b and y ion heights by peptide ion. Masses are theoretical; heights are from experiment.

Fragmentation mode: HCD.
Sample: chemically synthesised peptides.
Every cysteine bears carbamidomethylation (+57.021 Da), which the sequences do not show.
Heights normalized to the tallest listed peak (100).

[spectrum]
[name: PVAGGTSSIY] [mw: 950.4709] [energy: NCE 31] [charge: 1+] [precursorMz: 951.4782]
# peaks
(197.128 97) <b2>
(268.166 100) <b3>
(295.165 10) <y2>
(325.187 48) <b4>
(382.208 52) <b5>
(469.229 19) <y4>
(483.256 67) <b6>
(570.288 48) <b7>
(657.320 84) <b8>
(684.320 9) <y7>
(755.357 29) <y8>
(770.404 28) <b9>

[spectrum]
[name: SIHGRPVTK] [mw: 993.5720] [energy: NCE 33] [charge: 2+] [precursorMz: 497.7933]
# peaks
(147.113 8) <y1>
(201.123 4) <b2>
(248.160 5) <y2>
(324.682 4) <b6^2+>
(338.182 10) <b3>
(374.217 3) <b7^2+>
(397.735 100) <y7^2+>
(424.741 3) <b8^2+>
(444.282 4) <y4>
(454.277 5) <y8^2+>
(551.305 3) <b5>
(600.383 1) <y5>
(648.358 1) <b6>
(657.404 42) <y6>
(747.426 4) <b7>
(794.463 35) <y7>
(848.474 3) <b8>

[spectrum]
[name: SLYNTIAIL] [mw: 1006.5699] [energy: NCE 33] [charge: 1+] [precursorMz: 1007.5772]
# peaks
(201.123 55) <b2>
(245.186 9) <y2>
(364.187 60) <b3>
(478.230 27) <b4>
(579.277 100) <b5>
(692.361 18) <b6>
(763.398 29) <b7>

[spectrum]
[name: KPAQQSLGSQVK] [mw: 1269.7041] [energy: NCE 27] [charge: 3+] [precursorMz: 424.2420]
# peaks
(147.113 3) <y1>
(213.129 3) <b4^2+>
(226.155 5) <b2>
(246.181 6) <y2>
(259.650 2) <y5^2+>
(277.158 3) <b5^2+>
(297.192 3) <b3>
(316.192 3) <y6^2+>
(320.674 8) <b6^2+>
(374.240 2) <y3>
(425.251 6) <b4>
(461.272 8) <y4>
(518.293 100) <y5>
(553.309 10) <b5>
(562.807 3) <b11^2+>
(631.377 26) <y6>
(640.341 24) <b6>
(718.409 12) <y7>